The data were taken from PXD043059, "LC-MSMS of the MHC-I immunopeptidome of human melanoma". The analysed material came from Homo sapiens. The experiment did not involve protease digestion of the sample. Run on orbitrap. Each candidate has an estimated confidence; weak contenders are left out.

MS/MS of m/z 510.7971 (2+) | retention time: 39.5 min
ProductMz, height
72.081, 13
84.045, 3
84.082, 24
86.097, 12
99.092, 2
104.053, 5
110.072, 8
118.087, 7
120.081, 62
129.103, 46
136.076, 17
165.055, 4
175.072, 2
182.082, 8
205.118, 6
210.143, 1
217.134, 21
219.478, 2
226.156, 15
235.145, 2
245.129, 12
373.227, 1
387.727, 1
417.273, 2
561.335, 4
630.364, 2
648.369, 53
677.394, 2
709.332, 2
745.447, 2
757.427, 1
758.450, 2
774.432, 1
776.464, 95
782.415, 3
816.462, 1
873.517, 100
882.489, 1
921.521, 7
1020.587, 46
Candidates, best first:
- FPKSRLSSV [99%]
PTMs: none | Chemical formula: C46H77N13O13 | Error: +3.2 ppm | Cleavages seen: 6 of 8 | Observed mass: 1019.580 Da | Order taken from the database: R5-S7
Explained peaks:
ion	m/z
y1+	118.087
y2+	205.118
y5+	561.335
y6+	648.369
y7+	776.464
y8+	873.517
b2+	245.129
b3+	373.227
y6-H2O+	630.364
y7-H2O+	758.450
a2+	217.134
precursor+	1020.587
internal-SS	175.072
internal-PK	226.156
imm. V	72.081
imm. K-NH3	84.082
imm. L/I	86.097
imm. F	120.081